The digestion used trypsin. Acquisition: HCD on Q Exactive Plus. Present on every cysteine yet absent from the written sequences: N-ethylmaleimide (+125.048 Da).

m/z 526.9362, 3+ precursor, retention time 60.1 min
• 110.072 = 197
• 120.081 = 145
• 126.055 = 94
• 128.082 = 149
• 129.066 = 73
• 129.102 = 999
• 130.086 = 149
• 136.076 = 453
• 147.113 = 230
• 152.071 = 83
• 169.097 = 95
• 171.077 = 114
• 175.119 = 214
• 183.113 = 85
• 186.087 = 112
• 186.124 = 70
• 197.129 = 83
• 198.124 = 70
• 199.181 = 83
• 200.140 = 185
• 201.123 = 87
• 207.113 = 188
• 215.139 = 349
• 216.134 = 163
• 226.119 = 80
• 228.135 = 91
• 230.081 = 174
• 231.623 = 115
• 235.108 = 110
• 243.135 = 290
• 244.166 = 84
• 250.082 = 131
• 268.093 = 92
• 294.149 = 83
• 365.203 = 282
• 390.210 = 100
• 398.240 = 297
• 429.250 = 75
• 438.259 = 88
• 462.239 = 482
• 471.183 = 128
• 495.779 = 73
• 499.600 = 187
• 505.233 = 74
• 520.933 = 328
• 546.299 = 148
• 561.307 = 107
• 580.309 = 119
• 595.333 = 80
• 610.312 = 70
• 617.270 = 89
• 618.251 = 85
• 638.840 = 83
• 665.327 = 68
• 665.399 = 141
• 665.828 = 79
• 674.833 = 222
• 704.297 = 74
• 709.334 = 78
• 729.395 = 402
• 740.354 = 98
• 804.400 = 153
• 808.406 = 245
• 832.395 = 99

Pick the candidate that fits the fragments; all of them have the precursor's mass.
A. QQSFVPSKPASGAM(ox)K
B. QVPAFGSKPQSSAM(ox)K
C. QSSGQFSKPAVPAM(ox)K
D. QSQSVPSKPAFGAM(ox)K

Best fit: C
Counting the matched b and y ions gives 2 for A, 3 for B, 10 for C and 2 for D.

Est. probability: 99%
Fragment ions: 129.102 -> y1-H2O, 462.239 -> y4, 729.395 -> y7, 520.933 -> parent-H2O^3, 398.240 -> y4-CH4SO, 365.203 -> y7^2, 147.113 -> y1, 130.086 -> y1-NH3, 546.299 -> y10^2, 120.081 -> Imm-F, 665.399 -> y7-CH4SO, 471.183 -> b5-NH3, 231.623 -> y4^2, 561.307 -> y5, 832.395 -> b8-H2O, 617.270 -> b6-H2O, 618.251 -> b6-NH3, 294.149 -> y2, 638.840 -> y12^2, 429.250 -> y8^2, 704.297 -> b7-H2O